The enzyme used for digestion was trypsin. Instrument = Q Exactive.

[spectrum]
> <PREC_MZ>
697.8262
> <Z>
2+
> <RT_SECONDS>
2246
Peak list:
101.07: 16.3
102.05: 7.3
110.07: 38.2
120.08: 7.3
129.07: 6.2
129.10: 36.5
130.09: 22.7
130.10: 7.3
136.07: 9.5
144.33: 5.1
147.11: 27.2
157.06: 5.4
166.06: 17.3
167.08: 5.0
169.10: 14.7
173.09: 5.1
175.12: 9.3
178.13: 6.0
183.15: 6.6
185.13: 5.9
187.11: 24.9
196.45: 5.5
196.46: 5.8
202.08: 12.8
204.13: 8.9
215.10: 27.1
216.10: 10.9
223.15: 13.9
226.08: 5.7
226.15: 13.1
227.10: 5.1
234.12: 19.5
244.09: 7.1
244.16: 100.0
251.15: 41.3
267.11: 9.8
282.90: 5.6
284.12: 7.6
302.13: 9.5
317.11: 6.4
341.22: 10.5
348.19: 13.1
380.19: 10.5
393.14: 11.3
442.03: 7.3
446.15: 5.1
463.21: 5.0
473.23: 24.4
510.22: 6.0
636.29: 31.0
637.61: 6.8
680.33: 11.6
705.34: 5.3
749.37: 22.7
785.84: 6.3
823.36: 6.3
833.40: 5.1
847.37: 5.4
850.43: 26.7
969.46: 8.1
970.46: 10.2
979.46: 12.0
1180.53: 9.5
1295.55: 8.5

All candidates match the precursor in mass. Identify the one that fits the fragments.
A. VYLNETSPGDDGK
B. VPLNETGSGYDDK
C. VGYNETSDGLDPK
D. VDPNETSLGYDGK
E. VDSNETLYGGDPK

Candidate E. The matched b and y ions number 4 for A, 2 for B, 3 for C, 6 for D and 11 for E.

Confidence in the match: 0.99
Labelled peaks: 102.05: imm. E, 129.10: y1-H2O, 130.09: y1-NH3, 136.07: imm. Y, 147.11: y1, 187.11: a2, 202.08: internal SN, 215.10: b2, 216.10: internal NE-CO, 226.08: internal NE-H2O, 226.15: y2-H2O, 244.09: internal NE, 244.16: y2, 284.12: b3-H2O, 302.13: b3, 317.11: internal DSN, 393.14: internal YGGD, 446.15: internal DSNE, 473.23: y5, 636.29: y6, 749.37: y7, 833.40: y8-NH3, 850.43: y8, 979.46: y9, 1180.53: y11, 1295.55: y12